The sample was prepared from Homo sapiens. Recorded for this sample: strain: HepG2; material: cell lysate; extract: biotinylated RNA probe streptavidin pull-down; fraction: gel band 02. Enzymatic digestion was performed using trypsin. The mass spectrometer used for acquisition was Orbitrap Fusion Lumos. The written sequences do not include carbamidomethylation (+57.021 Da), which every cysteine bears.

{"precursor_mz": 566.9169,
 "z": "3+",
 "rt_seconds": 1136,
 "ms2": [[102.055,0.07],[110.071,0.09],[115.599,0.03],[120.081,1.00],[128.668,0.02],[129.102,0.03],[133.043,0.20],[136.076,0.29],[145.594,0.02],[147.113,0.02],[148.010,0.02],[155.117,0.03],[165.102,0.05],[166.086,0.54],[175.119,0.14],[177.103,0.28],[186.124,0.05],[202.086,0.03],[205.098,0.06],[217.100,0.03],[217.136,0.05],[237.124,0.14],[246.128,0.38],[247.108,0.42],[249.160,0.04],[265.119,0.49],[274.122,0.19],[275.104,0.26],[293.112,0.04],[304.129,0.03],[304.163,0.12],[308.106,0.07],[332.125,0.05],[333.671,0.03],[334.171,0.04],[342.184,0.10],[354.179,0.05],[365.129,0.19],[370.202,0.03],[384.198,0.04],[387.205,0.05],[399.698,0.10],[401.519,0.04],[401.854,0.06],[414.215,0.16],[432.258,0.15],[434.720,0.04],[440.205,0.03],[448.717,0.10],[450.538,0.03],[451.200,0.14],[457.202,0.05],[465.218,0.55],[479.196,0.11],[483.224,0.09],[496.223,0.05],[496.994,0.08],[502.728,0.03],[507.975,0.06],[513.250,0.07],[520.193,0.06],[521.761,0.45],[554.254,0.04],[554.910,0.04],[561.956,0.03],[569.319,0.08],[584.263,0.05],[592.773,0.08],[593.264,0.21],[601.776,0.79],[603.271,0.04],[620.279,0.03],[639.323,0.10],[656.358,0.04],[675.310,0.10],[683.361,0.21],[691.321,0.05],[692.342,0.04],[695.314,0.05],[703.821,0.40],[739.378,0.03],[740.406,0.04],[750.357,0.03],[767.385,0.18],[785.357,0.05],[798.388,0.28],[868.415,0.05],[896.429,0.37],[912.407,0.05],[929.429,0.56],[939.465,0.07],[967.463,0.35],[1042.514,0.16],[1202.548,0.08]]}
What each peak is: y1 = 175.12 | y2 = 304.16 | y3 = 432.26 | y4 = 569.32 | y5 = 683.36 | y5^2+ = 342.18 | y6 = 798.39 | y6^2+ = 399.70 | y7 = 929.43 | y7^2+ = 465.22 | y8 = 1042.51 | y8^2+ = 521.76 | y9 = 1202.55 | y9^2+ = 601.78 | y10^2+ = 675.31 | y11^2+ = 703.82 | y12^2+ = 785.36 | b2 = 293.11 | y5-NH3^2+ = 333.67 | y7-NH3 = 912.41 | y8-NH3^2+ = 513.25 | y9-H2O^2+ = 592.77 | y9-NH3^2+ = 593.26 | y11-NH3^2+ = 695.31 | b2-H2O = 275.10 | b3-H2O = 332.13 | b4-H2O = 479.20 | a1 = 102.06 | a2 = 265.12 | internal GF-CO = 177.10 | internal GF = 205.10 | internal CI-CO = 246.13 | internal CI = 274.12 | internal FC = 308.11 | internal GFC = 365.13 | internal CIMD = 520.19 | immonium H = 110.07 | immonium F = 120.08 | immonium C(cam) = 133.04 | immonium Y = 136.08
Leading candidate: EYGFCIMDNHKER
Chance of being right: 99%
Alternative assignments: none found
PTMs: only the fixed ones | Molecular formula: C72H107N21O23S2 | Source protein: DNA topoisomerase 1 (TOP1, P11387) | Residues: 337-349 | Residues whose order the peaks leave open: none